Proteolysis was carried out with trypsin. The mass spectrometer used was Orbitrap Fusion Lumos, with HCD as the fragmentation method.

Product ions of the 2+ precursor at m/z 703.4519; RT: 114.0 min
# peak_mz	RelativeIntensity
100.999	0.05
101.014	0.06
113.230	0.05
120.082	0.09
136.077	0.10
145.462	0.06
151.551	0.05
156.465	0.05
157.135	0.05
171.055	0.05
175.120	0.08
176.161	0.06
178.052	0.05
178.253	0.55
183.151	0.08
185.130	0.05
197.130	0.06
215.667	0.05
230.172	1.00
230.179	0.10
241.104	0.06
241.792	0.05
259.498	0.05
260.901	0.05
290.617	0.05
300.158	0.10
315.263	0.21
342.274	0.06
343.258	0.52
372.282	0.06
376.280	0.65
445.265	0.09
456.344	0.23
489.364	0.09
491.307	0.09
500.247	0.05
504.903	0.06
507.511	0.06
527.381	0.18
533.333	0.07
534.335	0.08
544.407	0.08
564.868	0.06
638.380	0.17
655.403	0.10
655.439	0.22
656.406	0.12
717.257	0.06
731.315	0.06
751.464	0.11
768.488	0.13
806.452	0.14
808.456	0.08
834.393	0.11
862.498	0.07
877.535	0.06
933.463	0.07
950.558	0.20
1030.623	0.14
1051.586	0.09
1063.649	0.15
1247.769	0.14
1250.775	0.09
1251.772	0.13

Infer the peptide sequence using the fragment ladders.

Charge 2+ and m/z 703.4519 put the neutral mass of the precursor at 1404.889 Da.

Beginning at water plus a proton (19.018), read the y ions from the C-terminus:
y1 376.280: +357.262 = K(+229.16)
y2 491.307: +115.027 = D
y3 638.380: +147.073 = F
y4 751.464: +113.084 = L/I
y6 950.558: +199.094 = perhaps A + Q (order unknown)
y7 1063.649: +113.091 = L/I
Remainder from the last y ion to MH+: 342.25 = L/I with the terminal +229.16

b series, read from the N-terminus, beginning at a proton (1.007):
b1 343.258: +342.251 = L/I with the terminal +229.16
b2 456.344: +113.086 = L/I
b3 527.381: +71.037 = A
b4 655.439: +128.058 = Q
b(n) 1030.623: +375.184 = a gap, left open
Remaining mass between the last b ion and MH+ - H2O: 357.26 = K(+229.16)

The peptide matched here is (+229.16)-LIAQLFDK(+229.16); its mass is calculated as 1404.875 Da. The masses do not tell L from I, so that choice is not read from the ladders.

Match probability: 0.99
Annotation:
mz,ion
230.172,intact tag
376.280,y1
343.258,b1
456.344,b2
655.439,b4
315.263,a1
950.558,y6
527.381,b3
638.380,y3
1063.649,y7
1030.623,b7
751.464,y4
120.082,immonium F
491.307,y2
862.498,y5-NH3